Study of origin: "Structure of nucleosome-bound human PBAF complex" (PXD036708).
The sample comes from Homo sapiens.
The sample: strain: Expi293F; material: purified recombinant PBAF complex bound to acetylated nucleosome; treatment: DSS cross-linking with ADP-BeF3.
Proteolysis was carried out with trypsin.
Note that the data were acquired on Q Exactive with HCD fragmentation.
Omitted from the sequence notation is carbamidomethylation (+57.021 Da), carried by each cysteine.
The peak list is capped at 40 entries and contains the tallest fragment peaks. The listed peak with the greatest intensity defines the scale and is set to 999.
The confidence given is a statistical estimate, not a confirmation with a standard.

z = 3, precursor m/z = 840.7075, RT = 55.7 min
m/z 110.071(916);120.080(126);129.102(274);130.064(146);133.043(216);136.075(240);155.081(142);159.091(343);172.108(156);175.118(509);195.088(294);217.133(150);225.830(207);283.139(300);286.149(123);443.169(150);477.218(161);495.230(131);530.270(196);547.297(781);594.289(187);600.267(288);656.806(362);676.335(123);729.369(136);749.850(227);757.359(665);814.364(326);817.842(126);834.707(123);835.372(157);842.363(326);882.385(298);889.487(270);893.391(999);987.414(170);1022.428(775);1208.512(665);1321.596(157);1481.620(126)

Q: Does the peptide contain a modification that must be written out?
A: No.

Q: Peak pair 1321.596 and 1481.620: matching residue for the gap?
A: The residue matching the gap of 160.024 is cysteine (C) with carbamidomethylation, residue mass 160.031.

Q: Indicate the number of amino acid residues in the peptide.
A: Its length is 21 residues.

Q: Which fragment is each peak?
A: {"y1 +R": 175.118, "y4 +PFQ": 547.297, "y5 +E": 676.335, "y7 +GC": 893.391, "y8 +E": 1022.428, "y9 +W": 1208.512, "y10 +L": 1321.596, "y11 +C": 1481.620, "y14²⁺ +PGQ": 882.385, "b2 +HG": 195.088, "b5 +GKD": 495.230, "b7 +VY": 757.359, "b11²⁺": 600.267, "b12²⁺ +L": 656.806, "b13²⁺ +W": 749.850, "b14²⁺ +E": 814.364, "b17²⁺ +GCE": 987.414, "y2-NH3": 286.149, "y4-NH3": 530.270, "b5-H2O": 477.218, "a7": 729.369, "precursor-H2O³⁺": 834.707, "int PG": 155.081, "int PGQ": 283.139, "int PGQC": 443.169, "Imm-H": 110.071, "Imm-F": 120.080, "Imm-C(cam)": 133.043, "Imm-Y": 136.075, "Imm-W": 159.091}

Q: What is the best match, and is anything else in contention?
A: HGGKDVYPGQCLWEGCEPFQR (very high)

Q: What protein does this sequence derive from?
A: AT-rich interactive domain-containing protein 2 (ARID2, Q68CP9), residues 1657 to 1677.